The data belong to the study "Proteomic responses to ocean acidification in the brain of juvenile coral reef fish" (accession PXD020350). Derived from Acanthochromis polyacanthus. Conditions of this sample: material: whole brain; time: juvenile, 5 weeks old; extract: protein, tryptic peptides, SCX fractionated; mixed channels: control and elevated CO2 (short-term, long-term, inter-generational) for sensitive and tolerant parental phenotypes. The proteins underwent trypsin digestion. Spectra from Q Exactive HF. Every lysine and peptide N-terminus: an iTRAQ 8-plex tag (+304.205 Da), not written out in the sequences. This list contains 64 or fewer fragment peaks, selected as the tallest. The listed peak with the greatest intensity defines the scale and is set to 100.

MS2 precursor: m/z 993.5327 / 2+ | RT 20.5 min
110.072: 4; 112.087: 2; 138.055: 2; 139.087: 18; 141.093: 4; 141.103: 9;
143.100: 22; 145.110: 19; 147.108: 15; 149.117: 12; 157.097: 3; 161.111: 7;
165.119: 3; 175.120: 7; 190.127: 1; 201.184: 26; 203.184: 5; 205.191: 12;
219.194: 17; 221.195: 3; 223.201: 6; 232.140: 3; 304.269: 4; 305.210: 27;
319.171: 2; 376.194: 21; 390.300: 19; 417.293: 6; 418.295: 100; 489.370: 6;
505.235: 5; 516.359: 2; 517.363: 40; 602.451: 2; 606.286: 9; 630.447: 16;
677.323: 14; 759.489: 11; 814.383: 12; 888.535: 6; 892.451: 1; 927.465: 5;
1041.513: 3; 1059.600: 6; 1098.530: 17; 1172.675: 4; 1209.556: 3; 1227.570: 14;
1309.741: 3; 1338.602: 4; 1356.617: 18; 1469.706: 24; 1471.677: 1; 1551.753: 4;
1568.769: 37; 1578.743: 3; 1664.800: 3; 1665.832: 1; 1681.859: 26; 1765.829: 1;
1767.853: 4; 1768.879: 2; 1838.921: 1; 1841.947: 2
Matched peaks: 175.12 y1, 232.14 y2, 319.17 y3, 376.19 y4, 505.24 y5, 606.29 y6, 677.32 y7, 814.38 y8, 927.47 y9, 1041.51 y10, 1098.53 y11, 1227.57 y12, 1356.62 y13, 1469.71 y14, 1568.77 y15, 418.30 b1, 517.36 b2, 630.45 b3, 759.49 b4, 888.54 b5, 1059.60 b7, 1172.68 b8, 1309.74 b9, 1209.56 y12-H2O, 1338.60 y13-H2O, 1551.75 y15-NH3, 390.30 a1, 489.37 a2, 602.45 a3, 110.07 imm H, 112.09 imm R-NH3, 305.21 intact tag
Match: IVLEEGNLHATEGSGR
Chance of being right: 99%
PTMs: only the fixed ones | Chemical formula: C77[13C]7H140N25[15N]O29 | Monoisotopic mass: 1985.0485 Da | Precursor error: +1.2 ppm | Matched intensity: 65% | Measured neutral mass: 1985.051 Da | Order not shown by the fragments: none